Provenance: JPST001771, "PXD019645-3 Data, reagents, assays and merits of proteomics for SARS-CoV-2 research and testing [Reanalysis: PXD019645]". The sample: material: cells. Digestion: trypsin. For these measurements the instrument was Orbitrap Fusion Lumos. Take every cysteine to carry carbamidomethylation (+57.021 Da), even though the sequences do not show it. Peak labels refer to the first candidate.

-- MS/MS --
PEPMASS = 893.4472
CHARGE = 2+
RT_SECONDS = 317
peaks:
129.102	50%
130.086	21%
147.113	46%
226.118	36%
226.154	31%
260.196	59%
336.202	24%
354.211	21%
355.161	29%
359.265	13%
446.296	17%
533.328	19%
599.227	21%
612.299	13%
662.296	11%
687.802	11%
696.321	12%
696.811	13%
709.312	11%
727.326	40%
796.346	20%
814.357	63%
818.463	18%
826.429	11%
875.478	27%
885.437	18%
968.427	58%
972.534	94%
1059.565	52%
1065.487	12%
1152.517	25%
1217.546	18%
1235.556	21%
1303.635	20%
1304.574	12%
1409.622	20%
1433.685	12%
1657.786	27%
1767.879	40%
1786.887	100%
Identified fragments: 972.534 (y10), 814.357 (b7), 260.196 (y2), 968.427 (b9), 1059.565 (y11), 129.102 (y1-H2O), 147.113 (y1), 727.326 (b6), 226.118 (int(PQ)), 226.154 (b2), 355.161 (int(PQE)), 875.478 (y9), 1657.786 (y16), 1152.517 (b11), 336.202 (b3-H2O), 130.086 (y1-NH3), 1235.556 (b12-H2O), 354.211 (b3), 599.227 (int(PQEED)), 1303.635 (y13), 796.346 (b7-H2O), 1409.622 (b14-H2O), 533.328 (y5), 818.463 (y8), 446.296 (y4), 359.265 (y3), 612.299 (b5), 1065.487 (b10), 709.312 (b6-H2O)
Peptide candidates:
1. KPQEEDSPGPSTSSVLK	secure
Mods: none
Molecular formula: C75H124N20O30
Precursor error: +0.3 ppm
Intensity explained: 78%
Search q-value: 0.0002
Order not fixed by the main ion series: none